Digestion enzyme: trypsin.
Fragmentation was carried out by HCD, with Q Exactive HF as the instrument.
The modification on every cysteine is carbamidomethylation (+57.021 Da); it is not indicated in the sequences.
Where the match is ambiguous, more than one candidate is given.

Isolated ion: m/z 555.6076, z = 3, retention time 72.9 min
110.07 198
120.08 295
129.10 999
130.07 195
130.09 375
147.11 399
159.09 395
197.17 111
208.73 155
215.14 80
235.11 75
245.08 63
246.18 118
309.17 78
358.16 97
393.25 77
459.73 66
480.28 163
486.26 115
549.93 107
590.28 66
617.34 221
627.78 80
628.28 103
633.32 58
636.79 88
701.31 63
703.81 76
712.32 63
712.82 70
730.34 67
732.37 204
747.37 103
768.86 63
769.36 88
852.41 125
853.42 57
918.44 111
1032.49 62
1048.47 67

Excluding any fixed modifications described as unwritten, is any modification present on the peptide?
No, there is none to report.

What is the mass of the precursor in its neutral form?
It is 1663.801 Da, since (m/z − 1.00728) × 3 gives that value.

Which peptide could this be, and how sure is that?
1. KLEDFNWDHSFVK (prob. 0.99)

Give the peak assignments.
imm H: 110.07
imm F: 120.08
y(1)-H2O: 129.10
y(1)-NH3: 130.09
y(1): 147.11
imm W: 159.09
internal SF: 235.11
internal ED: 245.08
y(2): 246.18
y(5) 2+: 309.17
internal LED: 358.16
y(3): 393.25
y(7) 2+: 459.73
y(4): 480.28
b(4): 486.26
p-NH3 3+: 549.93
y(9) 2+: 590.28
y(5): 617.34
b(10)-H2O 2+: 627.78
b(10)-NH3 2+: 628.28
b(5): 633.32
b(10) 2+: 636.79
b(11)-H2O 2+: 701.31
y(11)-NH3 2+: 703.81
y(11) 2+: 712.32
y(11) 2+ M+1: 712.82
b(6)-NH3: 730.34
y(6): 732.37
b(6): 747.37
y(12) 2+: 768.86
y(12) 2+ M+1: 769.36
y(7): 918.44
y(8): 1032.49
b(8): 1048.47

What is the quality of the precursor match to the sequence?
m/z calculated: 555.6071. Resulting error: +0.9 ppm.